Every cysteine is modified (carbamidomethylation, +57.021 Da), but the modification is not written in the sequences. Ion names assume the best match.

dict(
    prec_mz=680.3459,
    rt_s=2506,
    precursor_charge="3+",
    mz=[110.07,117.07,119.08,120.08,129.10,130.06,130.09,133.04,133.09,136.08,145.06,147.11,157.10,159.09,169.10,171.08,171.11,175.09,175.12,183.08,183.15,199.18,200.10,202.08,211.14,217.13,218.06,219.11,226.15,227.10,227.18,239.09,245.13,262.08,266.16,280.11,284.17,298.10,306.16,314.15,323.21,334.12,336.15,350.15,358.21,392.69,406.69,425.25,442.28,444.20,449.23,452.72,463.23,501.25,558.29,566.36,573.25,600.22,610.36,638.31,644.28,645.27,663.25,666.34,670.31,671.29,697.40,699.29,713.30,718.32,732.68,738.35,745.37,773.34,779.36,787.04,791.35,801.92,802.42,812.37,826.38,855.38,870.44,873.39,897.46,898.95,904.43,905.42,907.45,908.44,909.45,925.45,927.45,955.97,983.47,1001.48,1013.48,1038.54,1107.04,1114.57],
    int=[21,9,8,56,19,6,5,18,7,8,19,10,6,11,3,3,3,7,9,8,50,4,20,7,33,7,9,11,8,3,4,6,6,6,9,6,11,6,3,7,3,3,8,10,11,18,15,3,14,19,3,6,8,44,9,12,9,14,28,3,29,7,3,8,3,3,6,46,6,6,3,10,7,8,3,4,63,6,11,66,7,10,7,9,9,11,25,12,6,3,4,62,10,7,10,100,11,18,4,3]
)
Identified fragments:
y8	1001.48
b7	812.37
y6	791.35
b8	925.45
F immonium	120.08
int(LP-CO)	183.15
b6	699.29
y8^2	501.25
int(LP)	211.14
y5	644.28
y7	904.43
H immonium	110.07
y3	444.20
y1-H2O	129.10
b9	1038.54
C(cam) immonium	133.04
b7^2	406.69
b5	600.22
y2	284.17
int(PLF)	358.21
b6^2	350.15
y1	147.11
y8-H2O	983.47
y2-H2O	266.16
y4	573.25
int(PLFAE)	558.29
a8	897.46
b8^2	463.23
y6-H2O	773.34
y7^2	452.72
int(HC)	298.10
int(PLFAEC)	718.32
b8-H2O	907.45
y1-NH3	130.09
int(LL-CO)	199.18
int(LL)	227.18
a6	671.29
y9	1114.57
Match: SSHCQVLLLPLFAECHK - 0.99
Calculated mass: 2038.0128 Da; Error: +1.5 ppm; Share of listed intensity explained: 64%; Taxon: Homo sapiens; Measured neutral mass: 2038.016 Da

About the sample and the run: Sample organism: Homo sapiens. The sample: material: urine; clinical group: healthy; extract: protein fraction (ultrafiltration retentate, digested); fraction: fraction 7-9; method: LC-MS/MS, Q Exactive. Fragmentation: HCD.